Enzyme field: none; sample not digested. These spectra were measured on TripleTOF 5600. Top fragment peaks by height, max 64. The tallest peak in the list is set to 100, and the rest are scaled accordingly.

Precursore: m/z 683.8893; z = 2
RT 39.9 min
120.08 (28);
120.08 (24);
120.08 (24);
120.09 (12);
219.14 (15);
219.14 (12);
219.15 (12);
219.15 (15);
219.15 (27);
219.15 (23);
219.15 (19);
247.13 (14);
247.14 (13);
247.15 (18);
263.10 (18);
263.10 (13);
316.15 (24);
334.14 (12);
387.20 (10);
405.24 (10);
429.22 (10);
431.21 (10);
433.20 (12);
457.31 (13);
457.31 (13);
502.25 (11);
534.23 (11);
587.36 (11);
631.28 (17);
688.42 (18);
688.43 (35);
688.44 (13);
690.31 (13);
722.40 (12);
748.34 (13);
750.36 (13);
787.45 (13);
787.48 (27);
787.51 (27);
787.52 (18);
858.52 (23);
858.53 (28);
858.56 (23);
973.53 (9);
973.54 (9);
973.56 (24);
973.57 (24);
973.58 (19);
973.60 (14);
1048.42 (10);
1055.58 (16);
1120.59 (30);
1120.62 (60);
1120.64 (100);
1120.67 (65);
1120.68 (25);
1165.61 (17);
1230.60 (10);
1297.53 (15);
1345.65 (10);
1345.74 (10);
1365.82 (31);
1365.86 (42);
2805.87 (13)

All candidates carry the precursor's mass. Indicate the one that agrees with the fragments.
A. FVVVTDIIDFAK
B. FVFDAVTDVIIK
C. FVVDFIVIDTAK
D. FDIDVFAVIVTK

B
Count of matched b and y ions: 2 for A, 7 for B, 2 for C and 1 for D.

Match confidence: 0.99
Labelled peaks: 587.36 y5; 688.42 y6; 787.48 y7; 858.53 y8; 973.56 y9; 1120.62 y10; 247.15 b2; 219.15 a2; 120.08 immonium F